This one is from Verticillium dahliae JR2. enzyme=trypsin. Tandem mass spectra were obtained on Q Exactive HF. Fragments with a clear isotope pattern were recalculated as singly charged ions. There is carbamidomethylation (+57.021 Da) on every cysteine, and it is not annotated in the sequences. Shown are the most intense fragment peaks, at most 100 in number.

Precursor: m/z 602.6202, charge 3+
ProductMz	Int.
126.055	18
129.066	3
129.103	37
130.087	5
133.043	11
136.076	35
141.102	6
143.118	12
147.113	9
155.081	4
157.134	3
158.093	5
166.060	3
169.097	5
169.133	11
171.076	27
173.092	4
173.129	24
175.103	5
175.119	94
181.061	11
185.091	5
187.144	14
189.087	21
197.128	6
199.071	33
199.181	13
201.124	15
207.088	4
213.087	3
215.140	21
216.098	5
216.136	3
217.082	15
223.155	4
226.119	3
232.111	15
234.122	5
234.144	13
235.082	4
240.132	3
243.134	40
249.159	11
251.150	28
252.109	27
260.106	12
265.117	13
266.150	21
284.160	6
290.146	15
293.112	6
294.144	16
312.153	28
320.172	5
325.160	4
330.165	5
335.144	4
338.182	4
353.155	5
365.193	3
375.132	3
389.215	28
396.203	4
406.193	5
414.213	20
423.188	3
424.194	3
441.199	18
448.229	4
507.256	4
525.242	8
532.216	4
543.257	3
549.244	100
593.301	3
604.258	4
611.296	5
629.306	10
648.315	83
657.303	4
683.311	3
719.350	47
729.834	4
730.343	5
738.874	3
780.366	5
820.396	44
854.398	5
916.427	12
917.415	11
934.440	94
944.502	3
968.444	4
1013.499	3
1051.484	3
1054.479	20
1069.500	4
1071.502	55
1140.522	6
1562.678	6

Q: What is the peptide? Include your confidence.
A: ESLEYLHNTAVCVDR
Certainty: 99%

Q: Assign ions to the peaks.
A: 133.04 = immonium C(cam), 136.08 = immonium Y, 155.08 = int. TA-18, 158.09 = y1-17, 173.09 = int. TA, 173.13 = int. SL-28, 175.12 = y1, 189.09 = a2, 199.07 = b2-18, 201.12 = int. SL, 215.14 = int. LE-28, 216.10 = int. NT, 217.08 = b2, 223.16 = int. LH-28, 232.11 = int. VC-28, 243.13 = int. LE, 251.15 = int. LH, 252.11 = int. HN, 260.11 = int. VC, 265.12 = int. EY-28, 290.15 = y2, 293.11 = int. EY, 312.15 = b3-18, 330.17 = b3, 335.14 = int. HNT-18, 353.16 = int. HNT, 365.19 = int. LHN, 375.13 = int. CVD, 389.22 = y3, 414.21 = int. YLH, 424.19 = int. HNTA, 441.20 = b4-18, 532.22 = y4-17, 543.26 = int. EYLH, 549.24 = y4, 604.26 = b5-18, 629.31 = b11(2+), 648.32 = y5, 719.35 = y6, 820.40 = y7, 854.40 = b7-18, 916.43 = y8-18, 917.42 = y8-17, 934.44 = y8, 968.44 = b8-18, 1054.48 = y9-17, 1069.50 = b9-18, 1071.50 = y9, 1140.52 = b10-18

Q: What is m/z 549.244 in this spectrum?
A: m/z 549.244 corresponds to y4, i.e. the last 4 residues (CVDR), charge 1+.